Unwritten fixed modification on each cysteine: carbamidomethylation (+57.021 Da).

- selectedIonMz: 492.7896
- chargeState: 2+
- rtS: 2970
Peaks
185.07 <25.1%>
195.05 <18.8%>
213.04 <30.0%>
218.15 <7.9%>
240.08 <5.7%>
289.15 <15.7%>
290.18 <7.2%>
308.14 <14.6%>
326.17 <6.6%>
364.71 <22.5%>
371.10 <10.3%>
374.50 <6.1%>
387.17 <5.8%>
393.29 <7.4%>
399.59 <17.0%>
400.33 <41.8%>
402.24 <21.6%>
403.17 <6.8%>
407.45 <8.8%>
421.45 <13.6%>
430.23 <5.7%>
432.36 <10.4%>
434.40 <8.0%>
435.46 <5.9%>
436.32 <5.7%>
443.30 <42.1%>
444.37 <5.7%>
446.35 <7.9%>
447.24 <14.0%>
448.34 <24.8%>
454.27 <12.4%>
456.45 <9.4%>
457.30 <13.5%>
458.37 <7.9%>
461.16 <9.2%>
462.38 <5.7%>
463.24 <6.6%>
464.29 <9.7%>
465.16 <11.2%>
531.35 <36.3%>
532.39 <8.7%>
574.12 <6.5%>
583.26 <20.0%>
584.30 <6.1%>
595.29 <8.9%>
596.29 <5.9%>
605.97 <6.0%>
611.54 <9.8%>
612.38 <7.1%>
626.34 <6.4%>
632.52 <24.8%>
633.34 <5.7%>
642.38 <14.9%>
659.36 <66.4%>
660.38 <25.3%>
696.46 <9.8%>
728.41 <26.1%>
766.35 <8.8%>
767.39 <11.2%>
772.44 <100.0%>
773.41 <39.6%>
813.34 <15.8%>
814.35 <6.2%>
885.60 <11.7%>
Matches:
1. (+26)-VSLQEIAAK, 65%
Measured neutral mass: 983.565 Da
Labelled peaks: 185.07 -> a2+ | 195.05 -> b2-H2O+ | 213.04 -> b2+ | 218.15 -> y2+ | 289.15 -> y3+ | 308.14 -> b3-H2O+ | 326.17 -> b3+ | 402.24 -> y4+ | 403.17 -> y4+ isotope | 430.23 -> y8++ | 454.27 -> b4+ | 531.35 -> y5+ | 532.39 -> y5+ isotope | 583.26 -> b5+ | 584.30 -> b5+ isotope | 659.36 -> y6+ | 660.38 -> y6+ isotope | 696.46 -> b6+ | 767.39 -> b7+ | 772.44 -> y7+ | 773.41 -> y7+ isotope

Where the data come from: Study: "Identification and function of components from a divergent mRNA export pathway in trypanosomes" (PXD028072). Source species: Trypanosoma cruzi Dm28c. Recorded for this sample: strain: Dm28c; genotype: wild type. Peptides were generated by digestion with trypsin. The peptides were measured on LTQ Orbitrap XL ETD. MS2 resolution: low (0.5 m/z tolerance).